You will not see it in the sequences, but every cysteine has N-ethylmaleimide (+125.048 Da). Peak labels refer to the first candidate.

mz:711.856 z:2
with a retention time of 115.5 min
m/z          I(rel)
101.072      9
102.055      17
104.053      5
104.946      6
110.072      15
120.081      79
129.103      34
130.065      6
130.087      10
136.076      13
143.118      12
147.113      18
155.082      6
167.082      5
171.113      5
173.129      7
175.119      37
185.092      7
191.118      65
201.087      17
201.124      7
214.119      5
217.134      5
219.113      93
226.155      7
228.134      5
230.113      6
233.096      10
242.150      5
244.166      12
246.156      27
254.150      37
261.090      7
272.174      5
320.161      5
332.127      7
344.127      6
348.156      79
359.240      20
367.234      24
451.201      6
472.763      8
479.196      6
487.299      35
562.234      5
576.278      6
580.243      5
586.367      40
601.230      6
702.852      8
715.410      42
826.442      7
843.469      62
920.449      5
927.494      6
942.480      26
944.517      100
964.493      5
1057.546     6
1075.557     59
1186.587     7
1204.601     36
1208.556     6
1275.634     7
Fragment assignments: 175.119 = y1 +R | 246.156 = y2 +A | 359.240 = y3 +I | 487.299 = y4 +Q | 586.367 = y5 +V | 715.410 = y6 +E | 843.469 = y7 +Q | 944.517 = y8 +T | 472.763 = y8++ | 1075.557 = y9 +M | 1204.601 = y10 +E | 1275.634 = y11 +A | 219.113 = b2 +FA | 348.156 = b3 +E | 479.196 = b4 +M | 580.243 = b5 +T | 826.442 = y7-NH3 | 927.494 = y8-NH3 | 1057.546 = y9-H2O | 1186.587 = y10-H2O | 562.234 = b5-H2O | 191.118 = a2 | 320.161 = a3 | 451.201 = a4 | 702.852 = precursor-H2O++ | 201.087 = internal-AE | 228.134 = internal-VQ | 230.113 = internal-TQ | 233.096 = internal-MT | 242.150 = internal-QI | 261.090 = internal-EM | 332.127 = internal-AEM | 101.072 = Q immonium | 102.055 = E immonium | 104.053 = M immonium | 120.081 = F immonium
Shortlist:
1. FAEMTQEVQIAR (99%)
Formula: C61H99N17O20S
Backbone bonds with an ion: 11 of 11
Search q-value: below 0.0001
From protein: Kinesin-like protein (pav, Q8SXT9)
Protein positions: 445-456
Organism: Drosophila melanogaster
Measured neutral mass: 1421.697 Da
Order taken from the database: none

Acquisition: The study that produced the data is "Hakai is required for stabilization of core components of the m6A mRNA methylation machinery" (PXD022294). The sample under study is from Drosophila melanogaster. The sample: strain: S2R+; material: cells; genotype: control knockdown (lacZ dsRNA). Digested with trypsin. Fragment spectra were generated by HCD and measured on Q Exactive Plus.